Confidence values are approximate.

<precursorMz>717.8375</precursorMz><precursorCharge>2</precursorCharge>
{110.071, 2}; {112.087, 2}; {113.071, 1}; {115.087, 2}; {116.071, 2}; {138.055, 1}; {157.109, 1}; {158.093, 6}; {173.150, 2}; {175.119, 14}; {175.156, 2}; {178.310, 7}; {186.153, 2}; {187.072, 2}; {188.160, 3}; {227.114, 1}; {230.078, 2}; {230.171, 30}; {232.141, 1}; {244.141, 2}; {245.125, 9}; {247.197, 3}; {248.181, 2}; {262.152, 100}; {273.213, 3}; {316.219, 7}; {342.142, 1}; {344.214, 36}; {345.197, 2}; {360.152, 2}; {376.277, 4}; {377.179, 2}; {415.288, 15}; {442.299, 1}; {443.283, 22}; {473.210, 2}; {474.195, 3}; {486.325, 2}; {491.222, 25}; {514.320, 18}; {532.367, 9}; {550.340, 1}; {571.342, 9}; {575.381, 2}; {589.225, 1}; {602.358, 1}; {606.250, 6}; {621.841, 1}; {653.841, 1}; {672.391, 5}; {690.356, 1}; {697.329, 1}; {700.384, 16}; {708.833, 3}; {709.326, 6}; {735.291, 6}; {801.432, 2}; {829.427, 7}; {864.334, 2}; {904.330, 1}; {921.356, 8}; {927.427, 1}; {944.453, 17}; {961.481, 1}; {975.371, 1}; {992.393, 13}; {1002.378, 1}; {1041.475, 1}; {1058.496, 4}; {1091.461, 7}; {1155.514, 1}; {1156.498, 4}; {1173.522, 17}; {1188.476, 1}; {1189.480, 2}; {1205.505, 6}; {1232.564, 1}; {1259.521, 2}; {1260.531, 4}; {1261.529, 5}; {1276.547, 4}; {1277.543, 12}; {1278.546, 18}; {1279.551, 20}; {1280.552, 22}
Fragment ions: {"y2": 262.152, "b1": 344.214, "whole tag": 230.171, "y4": 491.222, "b2": 443.283, "b3": 514.320, "b9": 1173.522, "b7": 944.453, "b5": 700.384, "a2": 415.288, "y1": 175.119, "y9": 992.393, "b4": 571.342, "y2-NH3": 245.125, "y8": 921.356, "b6": 829.427, "a1": 316.219, "y10": 1091.461, "y5": 606.250, "p-NH3++": 709.326, "y1-NH3": 158.093, "y6": 735.291, "a5": 672.391, "b9-NH3": 1156.498, "b8": 1058.496, "y4-NH3": 474.195, "p-H2O++": 708.833, "a6": 801.432, "imm(R-NH3)": 112.087, "y3": 377.179, "a3": 486.325, "y3-NH3": 360.152, "internal-DN": 230.078, "y2-H2O": 244.141, "internal-GE": 187.072, "y7": 864.334, "y4-H2O": 473.210, "b7-NH3": 927.427, "b8-NH3": 1041.475, "y5-NH3": 589.225, "y9-NH3": 975.371, "y8-NH3": 904.330, "b9-H2O": 1155.514, "y1-H2O": 157.109}
First choice: [TMT6plex]-NVAGEEDNDSR (near certain)
Molecular formula: C53[13C]4H92N17[15N]O25; Explained intensity: 73%; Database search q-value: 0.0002; Observed mass: 1433.660 Da; Residues the ladder does not order: none

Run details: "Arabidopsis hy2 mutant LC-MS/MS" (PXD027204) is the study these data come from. The sample under study is from Arabidopsis thaliana. Recorded for this sample: strain: Col-4; material: seedlings; genotype: wild type; medium: half-strength Murashige and Skoog, 1% sucrose, agar; fraction: 5. The peptides result from digestion with trypsin. Instrument: Orbitrap Fusion Lumos, HCD.